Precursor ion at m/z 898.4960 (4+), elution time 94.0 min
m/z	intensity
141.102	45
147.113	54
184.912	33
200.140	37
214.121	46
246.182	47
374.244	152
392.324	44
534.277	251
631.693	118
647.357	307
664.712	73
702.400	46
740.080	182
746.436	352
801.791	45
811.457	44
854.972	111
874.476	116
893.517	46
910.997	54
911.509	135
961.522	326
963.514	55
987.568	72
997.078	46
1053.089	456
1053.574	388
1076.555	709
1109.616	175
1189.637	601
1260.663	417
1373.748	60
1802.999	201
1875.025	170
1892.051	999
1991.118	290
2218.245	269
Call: APSTWLTAYVVK(cam)VFSLAVNLIAIDSQVLC(cam)GAVK (low, 40%); alternatively (cam)-APSTWLTAYVVKVFSLAVNLIAIDSQVLC(cam)GAVK (very low, 20%)
The doubt is over which residue is modified.
Measured neutral mass: 3589.955 Da
Fragment matches (top candidate):
141.102	45	a2+
147.113	54	y1+
184.912	33	?
200.140	37	?
214.121	46	internal VN
246.182	47	y2+
374.244	152	y4+
392.324	44	?
534.277	251	y5+
631.693	118	?
647.357	307	y6+
664.712	73	?
702.400	46	?
740.080	182	?
746.436	352	y7+
801.791	45	?
811.457	44	?
854.972	111	?
874.476	116	y8+
893.517	46	?
910.997	54	b16++
911.509	135	?
961.522	326	y9+
963.514	55	?
987.568	72	b18-NH3++
997.078	46	?
1053.089	456	b19++
1053.574	388	?
1076.555	709	y10+
1109.616	175	b20++
1189.637	601	b11+
1260.663	417	y12+
1373.748	60	y13+
1802.999	201	b16-H2O+
1875.025	170	b17-NH3+
1892.051	999	b17+
1991.118	290	b18+
2218.245	269	b20+

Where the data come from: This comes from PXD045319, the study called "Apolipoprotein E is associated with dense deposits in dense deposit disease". The analysed material came from Homo sapiens. Conditions of this sample: material: laser-microdissected glomeruli (FFPE kidney biopsy); clinical group: C3 glomerulonephritis. The enzyme used for digestion was trypsin.